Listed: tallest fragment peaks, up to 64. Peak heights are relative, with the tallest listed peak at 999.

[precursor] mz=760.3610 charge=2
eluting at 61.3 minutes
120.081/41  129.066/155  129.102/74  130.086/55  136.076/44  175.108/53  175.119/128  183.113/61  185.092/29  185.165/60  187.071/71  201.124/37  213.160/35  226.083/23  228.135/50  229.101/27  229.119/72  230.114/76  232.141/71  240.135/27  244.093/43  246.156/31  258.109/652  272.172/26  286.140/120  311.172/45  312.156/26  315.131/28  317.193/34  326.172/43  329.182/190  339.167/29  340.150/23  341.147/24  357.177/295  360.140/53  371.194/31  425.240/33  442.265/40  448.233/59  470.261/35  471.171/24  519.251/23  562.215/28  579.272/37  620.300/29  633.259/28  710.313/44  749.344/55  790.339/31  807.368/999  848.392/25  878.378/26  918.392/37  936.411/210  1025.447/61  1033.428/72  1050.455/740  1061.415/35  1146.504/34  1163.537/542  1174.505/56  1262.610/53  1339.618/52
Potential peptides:
1) AGEVINQ[Deamidated]PMMMAAR (confidence 99%)
Modifications: deamidation on Q7
Theoretical neutral mass: 1518.6993 Da
Explained intensity: 82%
Cleavages seen: 12 of 13
Species: Homo sapiens
Neutral mass: 1518.707 Da
Fragment annotation:
120.081/41[unassigned]  129.066/155[b2]  129.102/74[unassigned]  130.086/55[unassigned]  136.076/44[unassigned]  175.108/53[unassigned]  175.119/128[y1]  183.113/61[unassigned]  185.092/29[unassigned]  185.165/60[int(VI-CO)]  187.071/71[int(GE)]  201.124/37[int(EV-CO)]  213.160/35[int(VI)]  226.083/23[unassigned]  228.135/50[int(IN)]  229.101/27[int(PM)]  229.119/72[int(EV)]  230.114/76[a3]  232.141/71[unassigned]  240.135/27[unassigned]  244.093/43[int(NQ[Deamidated])]  246.156/31[y2]  258.109/652[b3]  272.172/26[unassigned]  286.140/120[int(GEV)]  311.172/45[unassigned]  312.156/26[unassigned]  315.131/28[unassigned]  317.193/34[y3]  326.172/43[unassigned]  329.182/190[a4]  339.167/29[b4-H2O]  340.150/23[unassigned]  341.147/24[int(NQ[Deamidated]P)]  357.177/295[b4]  360.140/53[int(PMM)]  371.194/31[unassigned]  425.240/33[unassigned]  442.265/40[a5]  448.233/59[y4]  470.261/35[b5]  471.171/24[unassigned]  519.251/23[unassigned]  562.215/28[int(PMMMA)]  579.272/37[y5]  620.300/29[unassigned]  633.259/28[int(PMMMAA)]  710.313/44[y6]  749.344/55[unassigned]  790.339/31[y7-NH3]  807.368/999[y7]  848.392/25[unassigned]  878.378/26[unassigned]  918.392/37[unassigned]  936.411/210[y8]  1025.447/61[unassigned]  1033.428/72[y9-NH3]  1050.455/740[y9]  1061.415/35[unassigned]  1146.504/34[y10-NH3]  1163.537/542[y10]  1174.505/56[unassigned]  1262.610/53[y11]  1339.618/52[unassigned]

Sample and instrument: In terms of species, the sample is from Homo sapiens. Recorded for this sample: clinical group: histologically normal; time: adult; material: gallbladder; extract: basic reversed-phase peptide fractionation; method: basic reversed-phase fractionation, LTQ Orbitrap Elite; fraction: 05. The digestion used trypsin. Note that fragmentation was by HCD.